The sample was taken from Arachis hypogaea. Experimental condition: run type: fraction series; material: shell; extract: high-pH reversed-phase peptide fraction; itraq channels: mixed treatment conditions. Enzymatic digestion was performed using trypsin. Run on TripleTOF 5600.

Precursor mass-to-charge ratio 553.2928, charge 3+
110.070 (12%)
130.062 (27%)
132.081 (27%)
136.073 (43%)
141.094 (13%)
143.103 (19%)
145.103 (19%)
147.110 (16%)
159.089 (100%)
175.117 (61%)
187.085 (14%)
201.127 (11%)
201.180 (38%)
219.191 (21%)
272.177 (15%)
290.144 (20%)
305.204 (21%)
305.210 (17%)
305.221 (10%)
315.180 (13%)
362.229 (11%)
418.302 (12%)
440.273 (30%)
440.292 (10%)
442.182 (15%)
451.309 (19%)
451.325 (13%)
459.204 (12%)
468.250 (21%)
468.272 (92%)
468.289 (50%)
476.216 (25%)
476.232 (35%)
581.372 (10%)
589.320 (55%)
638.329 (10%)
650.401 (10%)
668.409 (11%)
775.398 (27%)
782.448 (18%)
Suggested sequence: [iTRAQ8plex]-YISNTWLWDR
Posterior probability: 99%
Other contenders: none close
Molecular formula: C71[13C]7H112N19[15N]O20
Neutral mass: 1656.857 Da
Stretches of unproven order: none
Peaks accounted for:
175.12,y1
290.14,y2
476.23,y3
589.32,y4
775.40,y5
468.27,b1
581.37,b2
668.41,b3
782.45,b4
459.20,y3-NH3
650.40,b3-H2O
440.27,a1
201.13,internal-IS
136.07,Imm-Y
159.09,Imm-W